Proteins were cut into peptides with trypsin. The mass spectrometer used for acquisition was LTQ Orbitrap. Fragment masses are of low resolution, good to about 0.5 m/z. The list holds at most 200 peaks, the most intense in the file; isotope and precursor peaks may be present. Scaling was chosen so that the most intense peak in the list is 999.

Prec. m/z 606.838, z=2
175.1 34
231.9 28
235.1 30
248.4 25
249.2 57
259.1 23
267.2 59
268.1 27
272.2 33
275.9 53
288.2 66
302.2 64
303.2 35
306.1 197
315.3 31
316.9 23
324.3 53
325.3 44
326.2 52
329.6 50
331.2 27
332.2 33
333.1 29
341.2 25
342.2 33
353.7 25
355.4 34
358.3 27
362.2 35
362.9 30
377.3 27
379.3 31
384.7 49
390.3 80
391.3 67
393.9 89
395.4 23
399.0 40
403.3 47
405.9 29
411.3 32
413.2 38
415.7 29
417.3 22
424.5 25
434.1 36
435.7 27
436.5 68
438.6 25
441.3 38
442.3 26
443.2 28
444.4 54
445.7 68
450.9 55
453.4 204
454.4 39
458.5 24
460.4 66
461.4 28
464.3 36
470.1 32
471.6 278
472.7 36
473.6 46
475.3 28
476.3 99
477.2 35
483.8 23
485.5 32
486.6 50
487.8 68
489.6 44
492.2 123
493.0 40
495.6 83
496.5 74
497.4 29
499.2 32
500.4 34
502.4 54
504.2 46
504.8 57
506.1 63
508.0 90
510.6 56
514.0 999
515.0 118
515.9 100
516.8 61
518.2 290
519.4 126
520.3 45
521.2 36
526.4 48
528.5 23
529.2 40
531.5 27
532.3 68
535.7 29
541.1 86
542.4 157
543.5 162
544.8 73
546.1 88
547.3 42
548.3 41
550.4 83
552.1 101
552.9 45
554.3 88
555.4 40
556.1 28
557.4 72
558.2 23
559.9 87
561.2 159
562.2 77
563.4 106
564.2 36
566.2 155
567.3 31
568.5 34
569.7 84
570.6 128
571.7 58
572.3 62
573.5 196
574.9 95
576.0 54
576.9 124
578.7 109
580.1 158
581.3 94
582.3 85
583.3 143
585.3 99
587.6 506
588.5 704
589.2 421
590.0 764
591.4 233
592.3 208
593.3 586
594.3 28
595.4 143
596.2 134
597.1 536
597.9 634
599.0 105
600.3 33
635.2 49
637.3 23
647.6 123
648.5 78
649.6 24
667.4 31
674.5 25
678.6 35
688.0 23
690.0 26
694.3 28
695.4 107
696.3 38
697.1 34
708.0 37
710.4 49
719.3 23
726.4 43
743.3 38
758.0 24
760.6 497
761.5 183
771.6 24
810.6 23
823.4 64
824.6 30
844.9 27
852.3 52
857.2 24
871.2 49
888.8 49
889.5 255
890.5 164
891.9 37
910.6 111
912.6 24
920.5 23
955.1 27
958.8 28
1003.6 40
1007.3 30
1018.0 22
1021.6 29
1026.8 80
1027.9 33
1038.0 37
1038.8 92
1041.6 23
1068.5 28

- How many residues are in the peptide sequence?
  Number of residues: 10.

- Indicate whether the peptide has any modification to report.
  Modifications to report: none.

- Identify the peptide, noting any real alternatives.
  {"SVHELEKSKR": "firm"}

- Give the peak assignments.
  175.1: y1
306.1: b3-H2O
390.3: y3
453.4: b4
454.4: b4 13C
514.0: y8++
518.2: y4
519.4: y4 13C
563.4: y9++
566.2: b5
567.3: b5 13C
597.9: precursor-H2O++
647.6: y5
695.4: b6
696.3: b6 13C
760.6: y6
761.5: y6 13C
823.4: b7
889.5: y7
890.5: y7 13C
910.6: b8
1038.8: b9

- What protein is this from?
  Myosin-9 (Myh9, Q8VDD5), residues 1519 to 1528.

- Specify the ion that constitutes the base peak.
  m/z 514.0 corresponds to y8++, i.e. the last 8 residues (HELEKSKR), charge 2+.